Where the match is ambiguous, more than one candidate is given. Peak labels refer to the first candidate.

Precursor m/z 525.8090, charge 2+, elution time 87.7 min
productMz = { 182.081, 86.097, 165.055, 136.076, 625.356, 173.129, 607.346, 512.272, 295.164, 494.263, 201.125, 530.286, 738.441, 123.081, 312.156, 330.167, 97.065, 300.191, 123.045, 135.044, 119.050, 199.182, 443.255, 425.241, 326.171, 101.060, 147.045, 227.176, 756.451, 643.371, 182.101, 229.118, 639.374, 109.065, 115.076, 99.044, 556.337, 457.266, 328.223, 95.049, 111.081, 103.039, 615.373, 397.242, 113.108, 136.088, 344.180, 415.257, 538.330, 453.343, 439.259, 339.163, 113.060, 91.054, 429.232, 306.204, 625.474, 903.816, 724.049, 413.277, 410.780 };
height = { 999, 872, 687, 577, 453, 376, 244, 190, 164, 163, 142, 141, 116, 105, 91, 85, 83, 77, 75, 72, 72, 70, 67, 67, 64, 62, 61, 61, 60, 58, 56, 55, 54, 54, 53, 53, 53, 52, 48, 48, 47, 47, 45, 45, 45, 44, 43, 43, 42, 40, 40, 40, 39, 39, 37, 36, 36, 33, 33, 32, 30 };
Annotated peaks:
y1 +Y	182.081
y2 +I	295.164
b2 +SI	201.125
b3 +V	300.191
b4 +E	429.232
b5 +T	530.286
b6 +I	643.371
b7 +L	756.451
b5-H2O	512.272
b6-H2O	625.356
b7-H2O	738.441
a2	173.129
a6	615.373
internal IL-CO	199.182
internal IL	227.176
internal VE	229.118
internal VET-H2O	312.156
internal ETI-H2O	326.171
internal TIL	328.223
internal VET	330.167
internal ETI	344.180
internal ETIL	457.266
imm L/I	86.097
imm Y	136.076
Leading candidate: SIVETILIY 0.55; ESLLSILIY 0.40
The fragments do not clearly separate these candidates.
Neutral mass: 1049.603 Da

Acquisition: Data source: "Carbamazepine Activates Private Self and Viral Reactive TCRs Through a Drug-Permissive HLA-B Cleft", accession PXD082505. The sample material stems from Homo sapiens. Sample details: strain: 721.221 B-lymphoblastoid cell line (monoallelic HLA); material: cells; genotype: HLA-B*15:02; treatment: no drug; extract: HLA class I-bound peptides (W6/32 immunoprecipitation, acid elution). No protease was used to prepare these peptides. MS/MS on Orbitrap Fusion, fragmentation by HCD.